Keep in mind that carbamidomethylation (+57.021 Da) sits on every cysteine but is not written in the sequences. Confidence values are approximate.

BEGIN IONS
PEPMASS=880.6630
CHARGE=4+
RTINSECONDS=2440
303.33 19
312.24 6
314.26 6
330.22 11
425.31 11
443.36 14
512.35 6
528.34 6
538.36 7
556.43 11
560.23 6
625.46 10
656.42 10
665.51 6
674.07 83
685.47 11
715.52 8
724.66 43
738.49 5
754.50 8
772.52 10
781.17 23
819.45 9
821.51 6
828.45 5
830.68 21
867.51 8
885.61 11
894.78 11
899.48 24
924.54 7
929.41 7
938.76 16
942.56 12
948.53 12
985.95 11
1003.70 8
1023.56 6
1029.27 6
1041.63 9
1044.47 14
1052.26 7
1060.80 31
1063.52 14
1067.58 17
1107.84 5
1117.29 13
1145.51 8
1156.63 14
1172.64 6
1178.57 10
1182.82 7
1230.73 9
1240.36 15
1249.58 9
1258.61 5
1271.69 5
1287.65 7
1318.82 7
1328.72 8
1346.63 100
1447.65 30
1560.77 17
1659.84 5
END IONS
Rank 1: EAEILESLGVDMIDESEVLTPADDEYHTDKR (0.99)
Modifications: none
Elemental formula: C149H235N37O59S
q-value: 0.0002
Precursor neutral mass: 3518.623 Da
Stretches of unproven order: E1-E3, D14-E15, S16-E17, H27-D29, K30-R31
Peak labels: 303.33 is y_2; 312.24 is b_3-H2O; 330.22 is b_3; 425.31 is b_4-H2O; 443.36 is b_4; 528.34 is a_5; 538.36 is b_5-H2O; 556.43 is b_5; 625.46 is y_10++; 656.42 is y_5; 674.07 is y_11++; 685.47 is b_6; 724.66 is y_12++; 754.50 is b_7-H2O; 772.52 is b_7; 781.17 is y_13++; 819.45 is y_6; 830.68 is y_14++; 867.51 is b_8-H2O; 885.61 is b_8; 924.54 is b_9-H2O; 929.41 is y_16-H2O++; 938.76 is y_16++; 942.56 is b_9; 948.53 is y_7; 1023.56 is b_10-H2O; 1041.63 is b_10; 1060.80 is y_18++; 1063.52 is y_8; 1117.29 is y_19++; 1156.63 is b_11; 1178.57 is y_9; 1182.82 is y_20++; 1240.36 is y_21++; 1249.58 is y_10; 1287.65 is b_12; 1328.72 is y_11-H2O; 1346.63 is y_11; 1447.65 is y_12; 1560.77 is y_13; 1659.84 is y_14

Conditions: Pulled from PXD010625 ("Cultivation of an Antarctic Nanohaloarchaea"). Sample details: run type: fraction series; organism: Candidatus Nanohaloarchaeum antarcticus with Halorubrum lacusprofundi (enrichment co-culture); material: cells (whole cell protein extract); extract: SDS-PAGE gel slice, in-gel trypsin digest; fraction: gel slice below 52 kDa. Proteins were subjected to digestion with trypsin. MS used: Orbitrap Fusion Lumos. Fragment m/z values are accurate only to about 0.5.